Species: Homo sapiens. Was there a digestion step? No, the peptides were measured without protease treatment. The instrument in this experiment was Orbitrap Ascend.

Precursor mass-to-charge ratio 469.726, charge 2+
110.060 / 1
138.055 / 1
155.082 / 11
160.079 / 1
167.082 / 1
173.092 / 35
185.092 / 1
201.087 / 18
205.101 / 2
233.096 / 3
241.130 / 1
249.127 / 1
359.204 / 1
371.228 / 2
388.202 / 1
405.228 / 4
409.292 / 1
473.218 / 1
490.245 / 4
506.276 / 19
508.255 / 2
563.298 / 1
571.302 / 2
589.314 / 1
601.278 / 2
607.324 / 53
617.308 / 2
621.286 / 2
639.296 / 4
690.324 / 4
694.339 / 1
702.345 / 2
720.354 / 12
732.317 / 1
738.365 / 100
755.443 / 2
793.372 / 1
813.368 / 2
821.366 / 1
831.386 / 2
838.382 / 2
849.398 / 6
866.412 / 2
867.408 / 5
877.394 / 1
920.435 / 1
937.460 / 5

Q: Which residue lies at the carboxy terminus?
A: Valine, written V.

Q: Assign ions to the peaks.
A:
- 249.127: y(2)
- 405.228: y(3)
- 506.276: y(4)
- 607.324: y(5)
- 738.365: y(6)
- 867.408: y(7)
- 201.087: b(2)
- 690.324: b(6)
- 821.366: b(7)
- 388.202: y(3)-NH3
- 589.314: y(5)-H2O
- 720.354: y(6)-H2O
- 849.398: y(7)-H2O
- 173.092: a(2)
- 793.372: a(7)
- 205.101: internal MT-CO
- 233.096: internal MT
- 359.204: internal TTR
- 490.245: internal MTTR

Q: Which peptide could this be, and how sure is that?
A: AEMTTRMV 99%

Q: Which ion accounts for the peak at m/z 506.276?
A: m/z 506.276 corresponds to y(4), i.e. the last 4 residues (TRMV), charge 1+.